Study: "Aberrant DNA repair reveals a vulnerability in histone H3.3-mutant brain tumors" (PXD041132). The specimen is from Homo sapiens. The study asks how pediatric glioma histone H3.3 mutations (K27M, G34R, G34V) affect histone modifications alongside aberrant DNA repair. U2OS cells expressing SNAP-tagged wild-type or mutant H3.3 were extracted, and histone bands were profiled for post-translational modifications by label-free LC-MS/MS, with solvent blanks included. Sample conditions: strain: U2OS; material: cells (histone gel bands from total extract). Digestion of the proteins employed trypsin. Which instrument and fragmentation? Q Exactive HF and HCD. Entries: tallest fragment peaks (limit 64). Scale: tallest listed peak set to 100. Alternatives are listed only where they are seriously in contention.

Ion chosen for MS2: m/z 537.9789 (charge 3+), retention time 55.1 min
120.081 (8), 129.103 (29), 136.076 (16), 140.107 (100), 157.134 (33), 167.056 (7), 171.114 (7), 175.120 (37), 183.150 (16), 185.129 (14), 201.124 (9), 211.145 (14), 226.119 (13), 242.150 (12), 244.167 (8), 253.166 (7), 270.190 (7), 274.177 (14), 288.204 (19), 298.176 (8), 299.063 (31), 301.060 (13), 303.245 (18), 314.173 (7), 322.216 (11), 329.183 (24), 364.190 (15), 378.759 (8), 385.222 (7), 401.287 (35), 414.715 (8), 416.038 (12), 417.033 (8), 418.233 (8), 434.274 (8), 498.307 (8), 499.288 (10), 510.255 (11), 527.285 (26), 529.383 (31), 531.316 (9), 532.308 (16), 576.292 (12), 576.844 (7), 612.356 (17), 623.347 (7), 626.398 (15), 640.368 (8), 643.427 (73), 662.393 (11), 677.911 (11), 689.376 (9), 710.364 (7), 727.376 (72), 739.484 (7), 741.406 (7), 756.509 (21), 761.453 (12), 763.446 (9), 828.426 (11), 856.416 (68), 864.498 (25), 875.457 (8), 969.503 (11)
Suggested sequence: IRDLNDEINKLLR
Reliability: 0.99
Formula: C69H122N22O22; Monoisotopic mass: 1610.9104 Da; Precursor mass error: +2.8 ppm; Explained intensity: 45%; From protein: Pre-mRNA-splicing factor ISY1 homolog (ISY1, Q9ULR0); Organism: Homo sapiens; Order not fixed by the main ion series: I1-R2
Identified fragments: 643.43 [y5]; 727.38 [b6]; 856.42 [b7]; 175.12 [y1]; 401.29 [y3]; 529.38 [y4]; 756.51 [y6]; 288.20 [y2]; 612.36 [b5]; 532.31 [parent-NH3³⁺]; 626.40 [y5-NH3]; 364.19 [b6²⁺]; 828.43 [a7]; 969.50 [b8]; 322.22 [y5²⁺]; 378.76 [y6²⁺]; 498.31 [b4]; 434.27 [y7-H2O²⁺]; 739.48 [y6-NH3]; 385.22 [b3]; 741.41 [y12-NH3²⁺]; 253.17 [b2-NH3]; 270.19 [b2]